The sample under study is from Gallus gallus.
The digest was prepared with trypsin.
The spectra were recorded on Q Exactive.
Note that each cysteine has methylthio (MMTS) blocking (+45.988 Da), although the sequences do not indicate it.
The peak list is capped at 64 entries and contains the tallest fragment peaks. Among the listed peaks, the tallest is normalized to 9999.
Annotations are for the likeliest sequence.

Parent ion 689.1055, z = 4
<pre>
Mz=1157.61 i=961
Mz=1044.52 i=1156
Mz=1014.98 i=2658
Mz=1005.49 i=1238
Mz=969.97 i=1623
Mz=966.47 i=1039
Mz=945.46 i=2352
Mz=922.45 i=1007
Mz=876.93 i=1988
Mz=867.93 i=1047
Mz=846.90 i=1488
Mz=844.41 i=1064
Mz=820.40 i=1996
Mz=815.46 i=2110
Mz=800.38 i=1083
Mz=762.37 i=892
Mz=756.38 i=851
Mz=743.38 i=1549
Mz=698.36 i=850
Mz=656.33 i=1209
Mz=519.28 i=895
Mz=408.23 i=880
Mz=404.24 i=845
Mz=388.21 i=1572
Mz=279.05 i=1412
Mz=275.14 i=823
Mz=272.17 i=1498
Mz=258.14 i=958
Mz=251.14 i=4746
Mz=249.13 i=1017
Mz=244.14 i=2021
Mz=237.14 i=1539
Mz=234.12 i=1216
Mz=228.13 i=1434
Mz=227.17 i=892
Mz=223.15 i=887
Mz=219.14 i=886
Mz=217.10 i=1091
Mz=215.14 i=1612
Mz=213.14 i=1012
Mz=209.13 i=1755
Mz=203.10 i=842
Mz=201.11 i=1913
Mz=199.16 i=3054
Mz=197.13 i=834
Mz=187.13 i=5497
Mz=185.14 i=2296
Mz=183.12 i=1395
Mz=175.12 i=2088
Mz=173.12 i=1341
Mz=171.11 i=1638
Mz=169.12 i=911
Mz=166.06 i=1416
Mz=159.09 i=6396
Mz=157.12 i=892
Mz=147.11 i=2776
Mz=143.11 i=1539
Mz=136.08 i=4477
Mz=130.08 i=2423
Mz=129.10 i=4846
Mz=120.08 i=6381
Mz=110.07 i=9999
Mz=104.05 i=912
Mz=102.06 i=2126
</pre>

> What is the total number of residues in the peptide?
Length: 25 residues.

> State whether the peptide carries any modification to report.
No, none to report.

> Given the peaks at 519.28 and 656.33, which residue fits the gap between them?
The gap amounts to 137.05; the matching residue is histidine (H) at residue mass 137.06.

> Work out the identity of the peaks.
110.07 H immonium | 159.09 W immonium | 147.11 y1+ | 945.46 y9+ | 102.06 E immonium | 815.46 b8+ | 244.14 b4++ | 820.40 y15++ | 876.93 y16++ | 969.97 y17++ | 388.21 b3+ | 743.38 y7+ | 1005.49 y18++ | 656.33 y6+ | 1044.52 y10+ | 844.41 y8+ | 867.93 y16-H2O++ | 1157.61 y11+ | 519.28 y5+ | 223.15 a2+ | 408.23 b8++ | 756.38 y21+++ | 698.36 y13++ | 404.24 y4+

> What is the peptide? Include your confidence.
LHHVSGLAWLDEHTLVTTSHDASVK, almost certain